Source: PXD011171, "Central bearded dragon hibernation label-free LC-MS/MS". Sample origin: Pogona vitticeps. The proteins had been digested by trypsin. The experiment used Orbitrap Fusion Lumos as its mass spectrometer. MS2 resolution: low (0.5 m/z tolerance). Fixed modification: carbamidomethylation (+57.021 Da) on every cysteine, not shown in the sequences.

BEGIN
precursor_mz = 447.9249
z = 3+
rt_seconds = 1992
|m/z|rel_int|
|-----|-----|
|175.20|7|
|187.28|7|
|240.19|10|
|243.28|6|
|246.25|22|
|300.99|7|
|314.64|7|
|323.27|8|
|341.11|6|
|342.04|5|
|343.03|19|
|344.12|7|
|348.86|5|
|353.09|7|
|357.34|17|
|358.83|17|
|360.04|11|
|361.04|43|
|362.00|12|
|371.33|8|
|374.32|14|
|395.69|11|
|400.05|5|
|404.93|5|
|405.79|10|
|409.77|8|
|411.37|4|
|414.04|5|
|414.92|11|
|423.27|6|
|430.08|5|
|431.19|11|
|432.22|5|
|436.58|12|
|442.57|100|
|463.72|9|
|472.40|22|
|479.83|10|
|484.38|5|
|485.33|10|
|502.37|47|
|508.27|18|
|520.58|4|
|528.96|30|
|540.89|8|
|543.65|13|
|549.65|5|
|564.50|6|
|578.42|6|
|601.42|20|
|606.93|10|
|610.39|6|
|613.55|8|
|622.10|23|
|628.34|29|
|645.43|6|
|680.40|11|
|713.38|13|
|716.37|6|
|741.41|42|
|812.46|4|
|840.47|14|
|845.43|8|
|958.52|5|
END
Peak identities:
y1	175.20
y2	246.25
b5²⁺	314.64
b3 or b6²⁺	371.33
y3	374.32
y4-H2O	484.38
y4	502.37
y9²⁺	564.50
y5	601.42
b5-H2O	610.39
y10²⁺	622.10
b5	628.34
b6	741.41
b7	840.47
Peptide candidates:
1) VDREQLVQKAR (0.99)
Chemical formula: C56H100N20O18 | Calculated monoisotopic mass: 1340.7524 Da | Precursor mass error: +0.3 ppm | Matched intensity: 30% | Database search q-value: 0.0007 | Protein match: 14-3-3 protein gamma (YWHAG, A0A6J0UKS1) | Residues: 2-12 | Protein's organism: Pogona vitticeps | Order not fixed by the main ion series: R3-Q5